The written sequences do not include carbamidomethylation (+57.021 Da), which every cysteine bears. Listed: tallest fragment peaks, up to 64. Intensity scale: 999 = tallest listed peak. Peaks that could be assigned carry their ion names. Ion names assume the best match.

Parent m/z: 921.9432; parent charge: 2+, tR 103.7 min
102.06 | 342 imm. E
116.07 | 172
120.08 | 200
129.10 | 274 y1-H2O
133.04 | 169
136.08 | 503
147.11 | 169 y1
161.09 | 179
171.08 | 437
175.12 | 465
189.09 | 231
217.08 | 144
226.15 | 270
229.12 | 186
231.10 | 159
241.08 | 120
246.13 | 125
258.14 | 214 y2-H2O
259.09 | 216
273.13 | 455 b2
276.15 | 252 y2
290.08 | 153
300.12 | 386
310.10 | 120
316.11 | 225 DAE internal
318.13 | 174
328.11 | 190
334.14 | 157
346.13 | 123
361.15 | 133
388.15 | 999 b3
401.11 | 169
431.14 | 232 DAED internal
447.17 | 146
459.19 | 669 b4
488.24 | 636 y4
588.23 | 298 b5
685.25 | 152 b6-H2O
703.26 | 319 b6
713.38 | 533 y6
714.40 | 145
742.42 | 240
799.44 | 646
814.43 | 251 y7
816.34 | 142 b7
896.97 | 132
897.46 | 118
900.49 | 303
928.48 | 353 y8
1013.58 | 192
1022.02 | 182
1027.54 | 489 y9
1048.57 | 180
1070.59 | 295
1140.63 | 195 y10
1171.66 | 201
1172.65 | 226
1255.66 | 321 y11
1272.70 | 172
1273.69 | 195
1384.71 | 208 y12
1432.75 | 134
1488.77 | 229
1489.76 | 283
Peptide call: (+27.99)-MLDAEDIVNTPKPDEK
Probability: 0.85
Runners-up: none
Mods: formylation on the N-terminus | Molecular formula: C78H127N19O30S | Theoretical neutral mass: 1841.8717 Da | Matched intensity: 46% | Backbone bonds with an ion: 12 of 15 | Observed mass: 1841.872 Da | Stretches of unproven order: M1-L2, P11-K12, P13-D14

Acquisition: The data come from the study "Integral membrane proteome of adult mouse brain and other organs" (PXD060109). Sample species: Mus musculus. The digestion used trypsin.